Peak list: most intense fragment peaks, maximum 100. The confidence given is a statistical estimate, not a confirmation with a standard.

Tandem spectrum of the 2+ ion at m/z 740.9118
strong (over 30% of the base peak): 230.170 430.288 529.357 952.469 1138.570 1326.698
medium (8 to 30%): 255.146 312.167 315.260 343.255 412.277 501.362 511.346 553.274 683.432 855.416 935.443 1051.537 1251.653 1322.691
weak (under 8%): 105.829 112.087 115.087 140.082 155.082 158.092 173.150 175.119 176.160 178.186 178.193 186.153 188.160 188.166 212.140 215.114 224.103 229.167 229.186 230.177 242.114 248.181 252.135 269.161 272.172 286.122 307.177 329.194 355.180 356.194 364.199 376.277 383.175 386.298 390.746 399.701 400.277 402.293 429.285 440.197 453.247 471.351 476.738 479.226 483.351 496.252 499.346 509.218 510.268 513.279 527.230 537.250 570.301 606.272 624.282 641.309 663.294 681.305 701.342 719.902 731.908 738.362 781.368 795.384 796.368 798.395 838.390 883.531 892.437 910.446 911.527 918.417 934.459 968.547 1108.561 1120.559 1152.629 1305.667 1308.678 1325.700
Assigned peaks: 175.119: y1 | 272.172: y2 | 329.194: y3 | 513.279: y5 | 570.301: y6 | 701.342: y7 | 798.395: y8 | 399.701: y8(2+) | 855.416: y9 | 952.469: y10 | 476.738: y10(2+) | 1051.537: y11 | 1138.570: y12 | 343.255: b1 | 430.288: b2 | 529.357: b3 | 683.432: b5 | 911.527: b7 | 968.547: b8 | 1152.629: b10 | 158.092: y1-NH3 | 255.146: y2-NH3 | 312.167: y3-NH3 | 496.252: y5-NH3 | 553.274: y6-NH3 | 781.368: y8-NH3 | 838.390: y9-NH3 | 934.459: y10-H2O | 935.443: y10-NH3 | 1120.559: y12-H2O | 412.277: b2-H2O | 511.346: b3-H2O | 315.260: a1 | 402.293: a2 | 501.362: a3 | 883.531: a7 | 731.908: prec-H2O(2+) | 155.082: internal PG | 224.103: internal GPS-H2O | 242.114: internal GPS | 252.135: internal PGP | 286.122: internal GPM | 383.175: internal PGPM | 440.197: internal PGPMG | 527.230: internal PMGPSG | 537.250: internal PGPMGP | 112.087: immonium R-NH3 | 230.170: tag ion
Leading candidate: [TMT6plex]-ISVPGPMGPSGPR
Match confidence: near certain
Modified residues: a TMT 6/10/11-plex tag on the N-terminus | Elemental formula: C62[13C]4H110N17[15N]O18S | Calculated monoisotopic mass: 1479.8071 Da | Intensity explained: 74% | Bonds covered: 11 of 12 | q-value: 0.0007 | Protein's organism: Homo sapiens | Neutral mass: 1479.809 Da | Order not fixed by the main ion series: P9-S10

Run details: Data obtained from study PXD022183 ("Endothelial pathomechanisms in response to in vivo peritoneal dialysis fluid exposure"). The biological material was derived from Homo sapiens. The proteins had been digested by trypsin. Instrument used: Q Exactive. Fragmentation used: HCD.